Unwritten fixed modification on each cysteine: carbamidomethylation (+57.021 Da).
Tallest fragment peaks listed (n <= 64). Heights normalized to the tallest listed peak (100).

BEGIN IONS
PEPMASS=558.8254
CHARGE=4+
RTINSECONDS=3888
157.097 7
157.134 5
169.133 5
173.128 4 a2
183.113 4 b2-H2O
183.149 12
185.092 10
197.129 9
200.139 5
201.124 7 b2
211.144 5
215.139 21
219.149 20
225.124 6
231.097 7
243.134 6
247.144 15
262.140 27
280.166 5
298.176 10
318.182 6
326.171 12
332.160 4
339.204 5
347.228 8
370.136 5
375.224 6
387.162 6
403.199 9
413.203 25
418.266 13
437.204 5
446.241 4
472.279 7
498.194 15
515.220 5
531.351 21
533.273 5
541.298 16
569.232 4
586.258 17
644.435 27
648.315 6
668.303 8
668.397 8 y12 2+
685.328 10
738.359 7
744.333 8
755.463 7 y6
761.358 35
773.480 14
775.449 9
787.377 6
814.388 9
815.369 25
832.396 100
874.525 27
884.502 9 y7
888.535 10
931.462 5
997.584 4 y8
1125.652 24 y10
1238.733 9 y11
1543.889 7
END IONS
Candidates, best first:
* VTGIANLDLPLGAIEMHVIKK (high)
PTMs: none
Elemental formula: C101H174N26O28S
Monoisotopic mass: 2231.2712 Da
Precursor mass error: +0.6 ppm
Explained intensity: 10%
Stretches of unproven order: V1-T2, G3-L9, G12-A13, M16-K21

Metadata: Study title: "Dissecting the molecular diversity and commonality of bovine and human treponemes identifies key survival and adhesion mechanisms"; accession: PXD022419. Enzyme: trypsin. Instrument | Q Exactive.